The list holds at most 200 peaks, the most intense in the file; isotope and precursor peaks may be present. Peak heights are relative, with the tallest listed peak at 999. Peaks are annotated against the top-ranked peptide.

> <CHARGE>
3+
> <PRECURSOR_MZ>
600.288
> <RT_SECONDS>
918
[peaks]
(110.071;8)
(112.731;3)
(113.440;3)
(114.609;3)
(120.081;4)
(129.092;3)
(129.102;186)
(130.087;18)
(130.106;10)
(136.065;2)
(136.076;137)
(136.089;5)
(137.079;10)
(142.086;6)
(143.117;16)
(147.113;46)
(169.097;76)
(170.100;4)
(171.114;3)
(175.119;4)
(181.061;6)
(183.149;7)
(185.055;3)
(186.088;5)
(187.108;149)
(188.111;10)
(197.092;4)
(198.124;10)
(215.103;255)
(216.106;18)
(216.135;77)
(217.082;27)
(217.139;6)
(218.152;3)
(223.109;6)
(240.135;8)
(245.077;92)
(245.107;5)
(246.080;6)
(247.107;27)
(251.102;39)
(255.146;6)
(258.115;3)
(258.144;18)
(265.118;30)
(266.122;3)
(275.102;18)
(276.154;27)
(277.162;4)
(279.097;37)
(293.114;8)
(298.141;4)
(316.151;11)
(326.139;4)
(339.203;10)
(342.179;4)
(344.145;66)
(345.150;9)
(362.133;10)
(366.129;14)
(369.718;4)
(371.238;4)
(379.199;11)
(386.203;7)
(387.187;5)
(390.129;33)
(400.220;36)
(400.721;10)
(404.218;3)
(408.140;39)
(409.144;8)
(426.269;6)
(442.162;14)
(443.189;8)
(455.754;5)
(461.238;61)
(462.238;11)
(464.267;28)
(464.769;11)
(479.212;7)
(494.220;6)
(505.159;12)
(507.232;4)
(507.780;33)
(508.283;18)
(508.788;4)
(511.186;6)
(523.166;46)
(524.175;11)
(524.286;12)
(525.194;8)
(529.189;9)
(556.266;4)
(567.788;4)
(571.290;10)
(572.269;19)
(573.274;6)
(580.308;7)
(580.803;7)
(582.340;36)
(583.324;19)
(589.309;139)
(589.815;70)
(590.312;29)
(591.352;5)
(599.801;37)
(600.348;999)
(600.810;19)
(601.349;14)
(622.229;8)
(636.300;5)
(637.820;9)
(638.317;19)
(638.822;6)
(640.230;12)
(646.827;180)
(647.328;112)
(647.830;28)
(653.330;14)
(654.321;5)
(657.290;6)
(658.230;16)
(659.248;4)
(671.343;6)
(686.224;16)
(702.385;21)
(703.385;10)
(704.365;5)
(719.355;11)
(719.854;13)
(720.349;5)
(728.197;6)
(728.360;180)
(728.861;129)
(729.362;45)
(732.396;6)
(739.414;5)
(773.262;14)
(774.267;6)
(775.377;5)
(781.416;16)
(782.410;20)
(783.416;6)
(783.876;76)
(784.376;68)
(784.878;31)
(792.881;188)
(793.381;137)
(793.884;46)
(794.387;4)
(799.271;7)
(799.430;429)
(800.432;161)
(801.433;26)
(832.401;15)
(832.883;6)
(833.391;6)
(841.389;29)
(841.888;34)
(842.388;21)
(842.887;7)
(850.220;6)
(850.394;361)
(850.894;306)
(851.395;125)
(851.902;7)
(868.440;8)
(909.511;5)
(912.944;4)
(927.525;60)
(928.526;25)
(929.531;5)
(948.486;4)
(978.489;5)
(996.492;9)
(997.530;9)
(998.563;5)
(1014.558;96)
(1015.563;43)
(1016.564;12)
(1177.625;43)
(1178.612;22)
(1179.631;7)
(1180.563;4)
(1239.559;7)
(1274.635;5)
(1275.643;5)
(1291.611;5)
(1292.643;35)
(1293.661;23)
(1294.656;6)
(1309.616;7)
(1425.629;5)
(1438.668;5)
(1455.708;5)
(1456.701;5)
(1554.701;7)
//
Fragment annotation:
y1: 147.113
y2: 276.154
y3: 404.218
y4: 461.238
y7: 799.430
y7^2: 400.220
y8: 927.525
y8^2: 464.267
y9: 1014.558
y9^2: 507.780
y10: 1177.625
y10^2: 589.309
y11: 1292.643
y11^2: 646.827
y12: 1455.708
y12^2: 728.360
y13^2: 792.881
y14^2: 850.394
b2: 215.103
b3: 344.145
b5: 622.229
y1-H2O: 129.102
y1-NH3: 130.087
y2-H2O: 258.144
y3-H2O: 386.203
y3-NH3: 387.187
y5-NH3: 572.269
y7-H2O: 781.416
y7-NH3: 782.410
y8-H2O: 909.511
y8-NH3^2: 455.754
y9-NH3: 997.530
y10-H2O^2: 580.308
y11-H2O: 1274.635
y11-H2O^2: 637.820
y11-NH3^2: 638.317
y12-H2O^2: 719.355
y13-H2O^2: 783.876
y14-H2O^2: 841.389
y14-NH3^2: 841.888
b2-H2O: 197.092
a2: 187.108
a3: 316.151
internal QG: 186.088
internal SK-H2O: 198.124
internal SK: 216.135
internal DE-CO: 217.082
internal YS-CO: 223.109
internal DE: 245.077
internal YS: 251.102
internal EY-CO: 265.118
internal EY-H2O: 275.102
internal YD: 279.097
internal EY: 293.114
internal PLQ: 339.203
internal DYS: 366.129
internal YSK: 379.199
internal DEY-H2O: 390.129
internal DEY: 408.140
internal SKPL: 426.269
internal YDY: 442.162
internal QGQE: 443.189
internal DEYD: 523.166
internal PLQGQ: 524.286
internal YDYS: 529.189
internal PLQGQE: 653.330
immonium Y: 136.076
y1-H2O iso1: 130.106
immonium Y iso1: 137.079
a2 iso1: 188.111
b2 iso1: 216.106
internal SK iso1: 217.139
internal DE iso1: 246.080
internal EY-CO iso1: 266.122
b3 iso1: 345.150
y7^2 iso1: 400.721
internal DEY iso1: 409.144
y4 iso1: 462.238
y8^2 iso1: 464.769
y9^2 iso1: 508.283
y9^2 iso2: 508.788
internal DEYD iso1: 524.175
y5-NH3 iso1: 573.274
y10^2 iso1: 589.815
y10^2 iso2: 590.312
y11-NH3^2 iso1: 638.822
y11^2 iso1: 647.328
y11^2 iso2: 647.830
y12-H2O^2 iso1: 719.854
y12^2 iso1: 728.861
y12^2 iso2: 729.362
y7-NH3 iso1: 783.416
y13-H2O^2 iso1: 784.376
y13-H2O^2 iso2: 784.878
y13^2 iso1: 793.381
y13^2 iso2: 793.884
y13^2 iso3: 794.387
y7 iso1: 800.432
y7 iso2: 801.433
y14-NH3^2 iso1: 842.388
y14-NH3^2 iso2: 842.887
y14^2 iso1: 850.894
y14^2 iso2: 851.395
y14^2 iso3: 851.902
y8 iso1: 928.526
y8 iso2: 929.531
y9 iso1: 1015.563
y9 iso2: 1016.564
y11-H2O iso1: 1275.643
y12 iso1: 1456.701
Peptide call: VDEYDYSKPLQGQEK (confidence 0.99)
Cleavages seen: 12 of 14
Protein match: Succinate dehydrogenase [ubiquinone] flavoprotein subunit, mitochondrial (sdha, A0A8D3BMB4)
Protein positions: 603-617
Taxon: Scophthalmus maximus
Order not shown by the fragments: P9-Q11

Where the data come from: The sample was sourced from Scophthalmus maximus. Sample conditions: material: liver lipid droplets; time: 48 hours post-injection; treatment: PBS injection (control). Proteins were proteolysed with trypsin. Acquired on Q Exactive HF with HCD.